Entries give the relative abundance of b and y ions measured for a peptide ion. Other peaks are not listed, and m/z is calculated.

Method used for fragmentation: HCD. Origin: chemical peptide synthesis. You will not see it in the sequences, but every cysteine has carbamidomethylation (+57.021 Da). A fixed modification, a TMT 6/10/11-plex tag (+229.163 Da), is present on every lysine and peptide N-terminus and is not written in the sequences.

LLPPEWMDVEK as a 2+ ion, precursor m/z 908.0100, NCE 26
> 343.254, int 0.300 = b1
> 376.276, int 0.160 = y1
> 456.338, int 1.000 = b2
> 505.318, int 0.030 = y2
> 553.391, int 0.030 = b3
> 604.387, int 0.180 = y3
> 631.818, int 0.010 = y8(2+)
> 680.344, int 0.560 = y9(2+)
> 719.414, int 0.040 = y4
> 736.886, int 0.050 = y10(2+)
> 779.486, int 0.040 = b5
> 850.454, int 0.030 = y5
> 965.566, int 0.020 = b6
> 1036.533, int 0.070 = y6
> 1096.606, int 0.020 = b7
> 1211.633, int 0.110 = b8
> 1262.629, int 0.090 = y8
> 1359.682, int 0.830 = y9
> 1439.744, int 0.050 = b10
> 1472.766, int 0.130 = y10

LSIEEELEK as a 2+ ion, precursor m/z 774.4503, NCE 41
> 343.254, int 0.750 = b1
> 376.276, int 0.700 = y1
> 430.286, int 1.000 = b2
> 505.318, int 0.350 = y2
> 543.370, int 0.310 = b3
> 618.402, int 0.330 = y3
> 672.413, int 0.480 = b4
> 747.445, int 0.180 = y4
> 801.456, int 0.410 = b5
> 876.488, int 0.160 = y5
> 930.498, int 0.480 = b6
> 1005.530, int 0.140 = y6
> 1043.582, int 0.130 = b7
> 1118.614, int 0.060 = y7
> 1172.625, int 0.090 = b8
> 1205.646, int 0.130 = y8

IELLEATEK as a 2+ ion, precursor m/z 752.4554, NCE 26
> 343.254, int 0.890 = b1
> 376.276, int 0.790 = y1
> 472.297, int 0.920 = b2
> 505.318, int 0.310 = y2
> 585.381, int 0.770 = b3
> 606.366, int 0.510 = y3
> 677.403, int 1.000 = y4
> 698.465, int 0.730 = b4
> 806.446, int 0.870 = y5
> 827.508, int 0.870 = b5
> 898.545, int 0.490 = b6
> 919.530, int 0.690 = y6
> 999.592, int 0.230 = b7
> 1032.614, int 0.600 = y7
> 1128.635, int 0.390 = b8
> 1161.656, int 0.850 = y8

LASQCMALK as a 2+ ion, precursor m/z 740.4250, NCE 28
> 343.254, int 0.960 = b1
> 376.276, int 1.000 = y1
> 414.291, int 0.740 = b2
> 489.360, int 0.500 = y2
> 501.323, int 0.390 = b3
> 560.397, int 0.470 = y3
> 629.382, int 0.290 = b4
> 691.437, int 0.340 = y4
> 789.413, int 0.460 = b5
> 851.468, int 0.460 = y5
> 920.453, int 0.360 = b6
> 979.527, int 0.160 = y6
> 991.490, int 0.640 = b7
> 1066.559, int 0.500 = y7
> 1104.574, int 0.380 = b8
> 1137.596, int 0.680 = y8